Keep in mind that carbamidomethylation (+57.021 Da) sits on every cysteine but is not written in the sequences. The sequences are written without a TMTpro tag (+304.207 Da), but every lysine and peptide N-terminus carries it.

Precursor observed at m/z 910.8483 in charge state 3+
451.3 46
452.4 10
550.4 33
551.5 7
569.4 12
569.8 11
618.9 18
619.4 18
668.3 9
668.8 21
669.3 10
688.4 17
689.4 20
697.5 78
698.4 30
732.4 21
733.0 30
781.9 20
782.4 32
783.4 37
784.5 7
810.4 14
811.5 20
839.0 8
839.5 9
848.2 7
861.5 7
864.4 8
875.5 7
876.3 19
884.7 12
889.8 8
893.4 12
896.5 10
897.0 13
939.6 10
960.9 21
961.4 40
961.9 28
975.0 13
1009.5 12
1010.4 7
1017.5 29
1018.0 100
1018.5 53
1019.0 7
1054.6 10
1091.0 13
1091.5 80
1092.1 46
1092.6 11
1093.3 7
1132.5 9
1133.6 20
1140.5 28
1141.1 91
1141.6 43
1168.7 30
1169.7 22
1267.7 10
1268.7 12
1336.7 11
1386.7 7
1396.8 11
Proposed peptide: HVEIPEQVVQVNDEIFVK (firm)
Elemental formula: C112[13C]14H202N26[15N]4O36
Calculated monoisotopic mass: 2729.5249 Da
Precursor mass error: -0.7 ppm
Intensity explained: 54%
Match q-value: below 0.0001
Precursor neutral mass: 2729.523 Da
Order taken from the database: H1-I4, P5-E6
Assignments: {"y1": 451.3, "y2": 550.4, "y3": 697.5, "y4": 810.4, "y5": 939.6, "y6": 1054.6, "y7": 1168.7, "y8": 1267.7, "y12 2+": 861.5, "y14 2+": 975.0, "b4": 783.4, "b6": 1009.5, "b7 2+": 569.4, "b8 2+": 618.9, "b9 2+": 668.3, "b10 2+": 732.4, "b11 2+": 782.4, "b12 2+": 839.5, "b13 2+": 896.5, "b14 2+": 961.4, "b15 2+": 1018.0, "b16 2+": 1091.5, "b17 2+": 1141.1, "y1 13C": 452.4, "y2 13C": 551.5, "b4 13C": 784.5, "b6 13C": 1010.4, "y7 13C": 1169.7}

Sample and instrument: The sample is from Streptomyces formicae. Sample conditions: material: whole-cell biomass; medium: SFM agar; time: 5 days growth. The proteins had been digested by trypsin. Acquisition: CID on Orbitrap Eclipse. Expect fragment mass errors of up to 0.5 m/z.